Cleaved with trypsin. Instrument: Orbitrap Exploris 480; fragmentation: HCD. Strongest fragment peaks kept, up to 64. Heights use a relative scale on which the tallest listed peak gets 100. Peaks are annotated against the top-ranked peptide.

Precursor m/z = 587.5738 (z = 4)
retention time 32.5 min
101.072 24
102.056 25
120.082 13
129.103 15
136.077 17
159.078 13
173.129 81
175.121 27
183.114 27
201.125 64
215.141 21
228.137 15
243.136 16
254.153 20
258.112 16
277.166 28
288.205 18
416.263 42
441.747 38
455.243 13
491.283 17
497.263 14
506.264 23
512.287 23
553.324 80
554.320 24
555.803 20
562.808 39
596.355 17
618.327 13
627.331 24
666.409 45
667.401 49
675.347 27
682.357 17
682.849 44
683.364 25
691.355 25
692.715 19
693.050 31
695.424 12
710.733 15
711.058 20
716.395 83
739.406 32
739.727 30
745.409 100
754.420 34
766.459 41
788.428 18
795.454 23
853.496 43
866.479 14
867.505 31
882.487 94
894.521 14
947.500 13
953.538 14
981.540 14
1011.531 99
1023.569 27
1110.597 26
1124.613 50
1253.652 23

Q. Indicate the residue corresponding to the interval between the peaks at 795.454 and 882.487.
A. gap=87.033; residue=serine (S); residue mass=87.032

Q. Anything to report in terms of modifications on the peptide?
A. No modifications to list.

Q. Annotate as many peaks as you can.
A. y1 175.121, y2 288.205, y3 416.263, y4 553.324, y4 2+ 277.166, y5 666.409, y6 795.454, y7 882.487, y7 2+ 441.747, y8 1011.531, y8 2+ 506.264, y9 1124.613, y9 2+ 562.808, y10 1253.652, y10 2+ 627.331, y11 2+ 691.355, y18 3+ 692.715, y19 3+ 716.395, y20 3+ 745.409, b2 201.125, b9 867.505, y8-H2O 2+ 497.263, y10-H2O 2+ 618.327, y11-H2O 2+ 682.357, y11-NH3 2+ 682.849, b2-H2O 183.114, b3-H2O 254.153, a2 173.129, SA internal 159.078, EL-CO internal 215.141, VQ internal 228.137, EL internal 243.136, QE internal 258.112, imm Q 101.072, imm E 102.056, y18 3+ isotope 693.050

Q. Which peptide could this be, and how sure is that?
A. LSATARPVAVQELESELHQLR
Confidence: strong, 90%